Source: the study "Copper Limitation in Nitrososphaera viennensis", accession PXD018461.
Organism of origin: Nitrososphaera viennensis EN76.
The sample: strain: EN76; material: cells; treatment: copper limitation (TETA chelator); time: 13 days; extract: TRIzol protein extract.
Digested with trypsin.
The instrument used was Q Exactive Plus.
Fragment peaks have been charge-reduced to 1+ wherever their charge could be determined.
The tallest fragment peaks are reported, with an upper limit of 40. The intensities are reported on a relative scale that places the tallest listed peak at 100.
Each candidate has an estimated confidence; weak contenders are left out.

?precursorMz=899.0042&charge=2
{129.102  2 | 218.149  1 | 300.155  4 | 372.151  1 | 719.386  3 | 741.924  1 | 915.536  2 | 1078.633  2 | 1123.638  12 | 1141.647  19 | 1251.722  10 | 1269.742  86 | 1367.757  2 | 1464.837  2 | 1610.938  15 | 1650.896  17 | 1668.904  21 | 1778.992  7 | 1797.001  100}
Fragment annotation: y6 at 719.39; y11 at 1269.74; y14 +IID at 1610.94; b3 +ADI at 300.16; b10 at 1078.63; b15 at 1650.90; y1-H2O at 129.10; y11-H2O at 1251.72; precursor at 1797.00
Best candidate: ADIIDPALLRPGRFDK (prob. 0.90)
Mods: none
Calculated mass: 1795.9945 Da
Mass error: -0.3 ppm
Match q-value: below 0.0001
Protein match: AAA family ATPase, CDC48 subfamily protein (cdc48-6, A0A060HU21)